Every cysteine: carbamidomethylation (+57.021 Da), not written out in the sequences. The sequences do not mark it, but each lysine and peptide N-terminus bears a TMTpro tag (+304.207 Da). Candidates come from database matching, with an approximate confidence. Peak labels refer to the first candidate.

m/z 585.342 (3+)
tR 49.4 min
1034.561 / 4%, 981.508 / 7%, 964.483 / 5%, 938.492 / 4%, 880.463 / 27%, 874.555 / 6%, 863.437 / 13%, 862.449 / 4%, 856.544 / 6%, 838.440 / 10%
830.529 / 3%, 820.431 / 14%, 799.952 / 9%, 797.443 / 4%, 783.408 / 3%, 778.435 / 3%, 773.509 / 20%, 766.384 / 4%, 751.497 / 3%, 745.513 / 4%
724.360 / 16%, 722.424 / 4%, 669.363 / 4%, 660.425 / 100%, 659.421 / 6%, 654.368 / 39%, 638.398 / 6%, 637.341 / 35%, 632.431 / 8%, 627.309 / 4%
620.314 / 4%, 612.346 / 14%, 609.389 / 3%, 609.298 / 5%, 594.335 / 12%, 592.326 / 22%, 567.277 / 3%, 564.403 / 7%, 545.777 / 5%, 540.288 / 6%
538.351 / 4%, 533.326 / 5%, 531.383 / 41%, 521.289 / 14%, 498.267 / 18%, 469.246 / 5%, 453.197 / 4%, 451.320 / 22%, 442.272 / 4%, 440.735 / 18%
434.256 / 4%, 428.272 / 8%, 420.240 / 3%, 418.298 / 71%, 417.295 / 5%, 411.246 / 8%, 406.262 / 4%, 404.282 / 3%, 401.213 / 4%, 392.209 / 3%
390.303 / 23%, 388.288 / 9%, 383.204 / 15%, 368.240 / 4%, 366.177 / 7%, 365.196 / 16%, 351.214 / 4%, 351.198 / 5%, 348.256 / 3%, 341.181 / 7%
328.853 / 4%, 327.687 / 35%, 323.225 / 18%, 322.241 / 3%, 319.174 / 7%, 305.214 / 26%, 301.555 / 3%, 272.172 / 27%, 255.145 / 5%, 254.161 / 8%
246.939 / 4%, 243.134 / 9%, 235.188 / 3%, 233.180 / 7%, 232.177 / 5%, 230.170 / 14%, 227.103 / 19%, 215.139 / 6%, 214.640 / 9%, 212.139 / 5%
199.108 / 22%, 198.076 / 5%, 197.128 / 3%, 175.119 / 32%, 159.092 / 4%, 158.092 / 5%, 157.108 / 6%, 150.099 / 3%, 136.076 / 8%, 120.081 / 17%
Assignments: {"175.119": "y(1) +R", "272.172": "y(2) +P", "428.272": "y(3) +R", "214.640": "y(3)(2+)", "654.368": "y(5) +PE", "327.687": "y(5)(2+)", "783.408": "y(6) +E", "392.209": "y(6)(2+)", "880.463": "y(7) +P", "440.735": "y(7)(2+)", "981.508": "y(8) +T", "418.298": "b(1) +I", "531.383": "b(2) +L", "660.425": "b(3) +E", "773.509": "b(4) +L", "874.555": "b(5) +T", "157.108": "y(1)-H2O", "158.092": "y(1)-NH3", "254.161": "y(2)-H2O", "255.145": "y(2)-NH3", "411.246": "y(3)-NH3", "540.288": "y(4)-NH3", "637.341": "y(5)-NH3", "319.174": "y(5)-NH3(2+)", "766.384": "y(6)-NH3", "383.204": "y(6)-H2O(2+)", "862.449": "y(7)-H2O", "863.437": "y(7)-NH3", "964.483": "y(8)-NH3", "856.544": "b(5)-H2O", "390.303": "a(1)", "632.431": "a(3)", "745.513": "a(4)", "197.128": "int LT-H2O", "199.108": "int TP", "215.139": "int LT", "227.103": "int PE", "243.134": "int LE", "453.197": "int PEPE", "609.298": "int PEPER", "305.214": "cleaved tag"}
Peptide: ILELTPEPERPR
Probability: 0.99
Mods: only the fixed ones; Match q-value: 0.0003; Observed mass: 1753.004 Da; Order not fixed by the main ion series: P8-E9

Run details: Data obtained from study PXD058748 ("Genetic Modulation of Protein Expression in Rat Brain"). Sampled organism(s): Rattus norvegicus. Conditions of this sample: material: whole brain. The protease used was trypsin. Acquired on Orbitrap Fusion with HCD.